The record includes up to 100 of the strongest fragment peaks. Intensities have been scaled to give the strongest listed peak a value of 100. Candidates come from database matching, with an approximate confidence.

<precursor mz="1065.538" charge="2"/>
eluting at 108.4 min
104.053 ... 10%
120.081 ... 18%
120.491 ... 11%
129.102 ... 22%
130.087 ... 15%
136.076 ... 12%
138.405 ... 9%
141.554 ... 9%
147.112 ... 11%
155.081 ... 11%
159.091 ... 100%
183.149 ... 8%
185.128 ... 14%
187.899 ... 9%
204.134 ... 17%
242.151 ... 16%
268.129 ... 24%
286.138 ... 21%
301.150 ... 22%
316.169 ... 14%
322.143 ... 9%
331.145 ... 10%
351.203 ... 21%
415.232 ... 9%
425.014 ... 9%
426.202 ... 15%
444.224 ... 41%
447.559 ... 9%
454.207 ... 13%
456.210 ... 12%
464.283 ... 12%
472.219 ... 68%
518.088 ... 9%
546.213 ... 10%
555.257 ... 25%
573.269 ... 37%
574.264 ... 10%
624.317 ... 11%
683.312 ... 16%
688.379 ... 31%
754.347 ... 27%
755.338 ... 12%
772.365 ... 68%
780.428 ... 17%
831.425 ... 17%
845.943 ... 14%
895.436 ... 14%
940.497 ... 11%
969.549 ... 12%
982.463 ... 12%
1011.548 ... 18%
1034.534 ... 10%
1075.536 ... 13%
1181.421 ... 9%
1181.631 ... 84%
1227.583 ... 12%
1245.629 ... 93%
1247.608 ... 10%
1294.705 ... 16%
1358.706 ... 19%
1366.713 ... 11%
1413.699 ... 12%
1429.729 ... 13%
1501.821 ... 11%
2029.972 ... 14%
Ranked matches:
  [Formyl]-ISGWTQALPDM[Oxidation]VVSHLFGK (strong, 85%)
  anything else (very weak, 15%)
Explained intensity: 68%
Cleavages seen: 11 of 18
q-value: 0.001
Observed mass: 2129.061 Da
Stretches of unproven order: I1-G3, P9-V13, S14-H15
Ion assignments:
Imm-M	104.053
Imm-F	120.081
y1-H2O+	129.102
y1-NH3+	130.087
y1+	147.112
Imm-W	159.091
internal-AL	185.128
y2+	204.134
b3-H2O+	268.129
b3+	286.138
internal-TQA	301.150
y3+	351.203
a4+	444.224
b4-H2O+	454.207
y4+	464.283
b4+	472.219
b5-H2O+	555.257
b5+	573.269
b6-H2O+	683.312
y6+	688.379
b7-H2O+	754.347
b7-NH3+	755.338
b7+	772.365
y9-CH4SO+	969.549
y11-CH4SO+	1181.631
y11+	1245.629
y12-CH4SO+	1294.705
y12+	1358.706
y13+	1429.729

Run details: The biological material was derived from Homo sapiens. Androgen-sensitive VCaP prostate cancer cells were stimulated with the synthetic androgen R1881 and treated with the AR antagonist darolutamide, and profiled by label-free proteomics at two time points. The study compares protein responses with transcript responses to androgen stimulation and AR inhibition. VCaP cells lysed in 5% SDS, trypsin digestion (S-trap), high-pH reverse phase fractionation into 6 fractions, 2 h nanoLC-MS/MS on Q Exactive Plus, label-free quantification with MaxQuant. Experimental condition: strain: VCaP; material: prostate cancer cell line. Digested with trypsin. Precursors were fragmented using HCD; instrument: Q Exactive Plus.